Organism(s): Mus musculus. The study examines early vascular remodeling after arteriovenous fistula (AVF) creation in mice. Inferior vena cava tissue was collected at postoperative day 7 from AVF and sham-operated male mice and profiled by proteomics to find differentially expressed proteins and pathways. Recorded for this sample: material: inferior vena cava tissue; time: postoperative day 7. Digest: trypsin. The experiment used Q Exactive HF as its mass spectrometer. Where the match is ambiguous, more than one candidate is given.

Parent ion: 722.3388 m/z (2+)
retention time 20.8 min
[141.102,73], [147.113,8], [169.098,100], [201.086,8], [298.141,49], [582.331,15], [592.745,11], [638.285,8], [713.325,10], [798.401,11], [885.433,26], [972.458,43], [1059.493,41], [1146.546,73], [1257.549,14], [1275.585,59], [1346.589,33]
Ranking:
1. PAESSSSSEGHGALK [0.99]
Explained intensity: 94%; Bonds covered: 9 of 14; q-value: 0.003; Neutral mass: 1442.663 Da
Interpreted peaks:
b2 169.098
y12 1146.546
a2 141.102
y13 1275.585
b3 298.141
y10 972.458
y11 1059.493
y9 885.433
y6 582.331
y13-H2O 1257.549
b13++ 592.745
y8 798.401
prec-H2O++ 713.325
y13++ 638.285
int(AE) 201.086
y1 147.113